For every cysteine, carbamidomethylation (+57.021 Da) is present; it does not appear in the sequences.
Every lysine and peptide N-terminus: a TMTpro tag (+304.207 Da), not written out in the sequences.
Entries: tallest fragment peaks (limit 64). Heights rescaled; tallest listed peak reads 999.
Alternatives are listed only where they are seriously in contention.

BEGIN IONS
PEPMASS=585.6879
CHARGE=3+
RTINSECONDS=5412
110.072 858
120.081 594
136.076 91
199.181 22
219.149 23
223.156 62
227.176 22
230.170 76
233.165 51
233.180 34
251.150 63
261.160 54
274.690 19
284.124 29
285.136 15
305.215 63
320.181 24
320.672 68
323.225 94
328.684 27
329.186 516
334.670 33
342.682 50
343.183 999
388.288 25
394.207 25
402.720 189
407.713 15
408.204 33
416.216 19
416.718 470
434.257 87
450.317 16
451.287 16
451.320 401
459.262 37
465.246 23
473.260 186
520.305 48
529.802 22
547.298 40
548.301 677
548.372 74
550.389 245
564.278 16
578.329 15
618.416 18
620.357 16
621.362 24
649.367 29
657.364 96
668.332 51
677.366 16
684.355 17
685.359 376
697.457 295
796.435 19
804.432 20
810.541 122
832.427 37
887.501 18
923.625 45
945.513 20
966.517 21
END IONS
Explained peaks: 451.320 is y1+; 550.389 is y2+; 697.457 is y3+; 810.541 is y4+; 923.625 is y5+; 434.257 is b1+; 548.301 is b2+; 685.359 is b3+; 343.183 is b3++; 832.427 is b4+; 416.718 is b4++; 945.513 is b5+; 473.260 is b5++; 529.802 is b6++; 668.332 is b3-NH3+; 334.670 is b3-NH3++; 407.713 is b4-H2O++; 408.204 is b4-NH3++; 520.305 is a2+; 657.364 is a3+; 804.432 is a4+; 199.181 is int(LI-CO); 227.176 is int(LI); 233.165 is int(FL-CO); 261.160 is int(FL); 285.136 is int(HF); 110.072 is imm H; 120.081 is imm F; 305.215 is intact tag
Assignment: ENHFLIFVK
Match confidence: very high
Modifications: only the fixed ones
Molecular formula: C72[13C]14H133N15[15N]4O19
Precursor mass error: +2.4 ppm
Organism: Homo sapiens
Observed mass: 1754.042 Da

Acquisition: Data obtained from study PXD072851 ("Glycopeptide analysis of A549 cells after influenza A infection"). Experimental condition: organism: Homo sapiens; influenza A virus; strain: A549; material: cells; fraction: F13. The protease used was trypsin. The spectra were recorded with HCD fragmentation.